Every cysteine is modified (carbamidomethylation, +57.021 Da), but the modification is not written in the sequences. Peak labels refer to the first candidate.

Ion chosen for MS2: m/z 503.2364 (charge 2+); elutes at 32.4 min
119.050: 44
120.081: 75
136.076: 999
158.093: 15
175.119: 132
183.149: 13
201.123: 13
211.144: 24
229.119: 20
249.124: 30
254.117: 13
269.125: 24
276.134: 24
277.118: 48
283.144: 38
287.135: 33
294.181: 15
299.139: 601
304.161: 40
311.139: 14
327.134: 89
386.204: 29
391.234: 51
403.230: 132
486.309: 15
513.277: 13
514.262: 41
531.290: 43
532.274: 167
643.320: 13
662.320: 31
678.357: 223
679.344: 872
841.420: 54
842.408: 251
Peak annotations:
| m/z | ion |
|---|---|
| 175.119 | y1 |
| 304.161 | y2 |
| 403.230 | y3 |
| 532.274 | y4 |
| 679.344 | y5 |
| 842.408 | y6 |
| 327.134 | b2 |
| 158.093 | y1-NH3 |
| 287.135 | y2-NH3 |
| 386.204 | y3-NH3 |
| 514.262 | y4-H2O |
| 662.320 | y5-NH3 |
| 299.139 | a2 |
| 201.123 | Q(deam)V-CO internal |
| 229.119 | Q(deam)V internal |
| 249.124 | FQ(deam)-CO internal |
| 277.118 | FQ(deam) internal |
| 283.144 | YF-CO internal |
| 311.139 | YF internal |
| 120.081 | immonium F |
| 136.076 | immonium Y |
Assignment: YYFQ(deam)VER
Assignment confidence: 99%
PTMs: deamidation on Q4 | Monoisotopic mass: 1004.4603 Da | Precursor error: -2.1 ppm | Intensity explained: 87% | Backbone bonds with an ion: 6 of 6 | Protein: Sialic acid-binding Ig-like lectin 12 (SIGLEC12, Q96PQ1) | Organism: Homo sapiens | Order not fixed by the main ion series: none

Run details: The analysed material came from Homo sapiens. Enzyme: trypsin. Peptides were fragmented with HCD.